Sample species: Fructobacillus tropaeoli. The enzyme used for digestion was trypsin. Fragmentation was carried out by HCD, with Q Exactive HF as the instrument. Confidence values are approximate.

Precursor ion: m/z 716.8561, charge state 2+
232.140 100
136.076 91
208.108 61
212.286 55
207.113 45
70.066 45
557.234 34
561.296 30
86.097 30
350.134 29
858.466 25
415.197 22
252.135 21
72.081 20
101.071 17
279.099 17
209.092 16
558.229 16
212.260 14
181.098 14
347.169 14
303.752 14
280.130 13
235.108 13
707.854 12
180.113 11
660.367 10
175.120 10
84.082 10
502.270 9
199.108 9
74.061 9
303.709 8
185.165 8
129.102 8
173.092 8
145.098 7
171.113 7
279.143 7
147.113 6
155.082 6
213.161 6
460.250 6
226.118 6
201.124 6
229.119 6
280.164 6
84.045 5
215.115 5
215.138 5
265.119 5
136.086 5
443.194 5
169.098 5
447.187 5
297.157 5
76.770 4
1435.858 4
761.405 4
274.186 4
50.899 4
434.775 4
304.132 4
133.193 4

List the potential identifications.
QPAYDPTVTIDGR
Match confidence: almost certain

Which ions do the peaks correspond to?
175.120 → y1+
232.140 → y2+
347.169 → y3+
460.250 → y4+
561.296 → y5+
660.367 → y6+
761.405 → y7+
858.466 → y8+
226.118 → b2+
297.157 → b3+
215.115 → y2-NH3+
208.108 → b2-H2O+
209.092 → b2-NH3+
279.143 → b3-H2O+
280.130 → b3-NH3+
443.194 → b4-NH3+
557.234 → b5-H2O+
558.229 → b5-NH3+
101.071 → a1+
707.854 → p-H2O++
169.098 → internal-PA
171.113 → internal-PT-CO
181.098 → internal-PT-H2O
199.108 → internal-PT
201.124 → internal-TV
207.113 → internal-AY-CO
215.138 → internal-TI
229.119 → internal-ID
235.108 → internal-AY
279.099 → internal-YD
350.134 → internal-AYD
447.187 → internal-PAYD
70.066 → Imm-P
72.081 → Imm-V
74.061 → Imm-T
84.045 → Imm-Q-NH3
86.097 → Imm-L/I
136.076 → Imm-Y

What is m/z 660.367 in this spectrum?
m/z 660.367 corresponds to y6+, i.e. the last 6 residues (VTIDGR), charge 1+.

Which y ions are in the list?
y1, y2, y3, y4, y5, y6, y7 and y8.